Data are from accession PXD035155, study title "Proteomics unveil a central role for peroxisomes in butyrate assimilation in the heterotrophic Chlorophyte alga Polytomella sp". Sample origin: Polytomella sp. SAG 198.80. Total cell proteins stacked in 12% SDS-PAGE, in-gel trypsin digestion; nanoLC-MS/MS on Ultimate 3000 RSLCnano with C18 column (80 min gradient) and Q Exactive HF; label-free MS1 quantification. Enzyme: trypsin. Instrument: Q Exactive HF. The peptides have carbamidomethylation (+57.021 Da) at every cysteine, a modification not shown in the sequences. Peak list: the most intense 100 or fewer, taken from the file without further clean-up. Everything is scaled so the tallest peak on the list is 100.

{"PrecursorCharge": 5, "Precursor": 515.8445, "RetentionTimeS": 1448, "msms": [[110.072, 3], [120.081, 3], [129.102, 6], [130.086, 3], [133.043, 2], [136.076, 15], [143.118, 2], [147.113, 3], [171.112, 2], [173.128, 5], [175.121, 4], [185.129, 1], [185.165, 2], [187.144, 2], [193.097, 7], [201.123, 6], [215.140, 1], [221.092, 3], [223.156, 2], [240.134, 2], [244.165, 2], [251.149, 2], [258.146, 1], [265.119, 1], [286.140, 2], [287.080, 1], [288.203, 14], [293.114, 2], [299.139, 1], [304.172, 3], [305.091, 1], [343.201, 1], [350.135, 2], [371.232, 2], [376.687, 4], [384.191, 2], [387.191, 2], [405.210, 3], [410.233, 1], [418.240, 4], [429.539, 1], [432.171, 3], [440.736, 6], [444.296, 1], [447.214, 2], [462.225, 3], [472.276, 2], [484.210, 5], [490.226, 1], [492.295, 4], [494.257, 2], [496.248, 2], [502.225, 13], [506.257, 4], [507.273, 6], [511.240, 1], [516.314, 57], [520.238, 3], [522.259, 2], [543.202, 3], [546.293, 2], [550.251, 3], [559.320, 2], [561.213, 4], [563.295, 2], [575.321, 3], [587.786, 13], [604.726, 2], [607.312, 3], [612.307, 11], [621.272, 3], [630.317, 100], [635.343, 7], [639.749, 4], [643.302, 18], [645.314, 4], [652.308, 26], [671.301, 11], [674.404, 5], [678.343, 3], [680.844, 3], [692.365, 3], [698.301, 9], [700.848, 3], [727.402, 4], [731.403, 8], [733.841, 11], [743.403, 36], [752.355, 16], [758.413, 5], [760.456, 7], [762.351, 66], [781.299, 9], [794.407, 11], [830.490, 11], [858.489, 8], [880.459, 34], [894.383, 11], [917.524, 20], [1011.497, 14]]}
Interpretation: LKETYCGSIGYEYMHIPDRDK (99%)
Molecular formula: C113H171N29O36S2; Precursor error: -0.8 ppm; Share of listed intensity explained: 57%; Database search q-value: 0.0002; Source protein: 2-oxoglutarate dehydrogenase, mitochondrial (PPAR00522_LOCUS21743, A0A7S0YTI5); Position in protein: 193-213; Residues the ladder does not order: L1-E3, C6-I9, P17-D18, R19-D20
Peaks accounted for:
  110.07 imm. H
  129.10 y1-H2O
  130.09 y1-NH3
  133.04 imm. C(cam)
  136.08 imm. Y
  143.12 int IG-CO
  147.11 y1
  171.11 int IG
  173.13 int SI-CO
  193.10 int GY-CO
  201.12 int SI
  221.09 int GY
  223.16 int HI-CO
  240.13 int KE-H2O
  251.15 int HI
  258.15 int KE
  265.12 int TY
  287.08 int CGS-H2O
  293.11 int YE
  305.09 int CGS
  350.14 int GYE
  371.23 b3
  418.24 y3
  432.17 int YMH
  440.74 y7 2+
  472.28 b4
  506.26 y8 2+
  522.26 int KETY
  561.21 int EYMH
  587.79 y9 2+
  612.31 y5-H2O
  630.32 y5
  635.34 b5
  643.30 y10-H2O 2+
  652.31 y10 2+
  733.84 y11 2+
  743.40 y6
  762.35 y12 2+
  880.46 y7
  1011.50 y8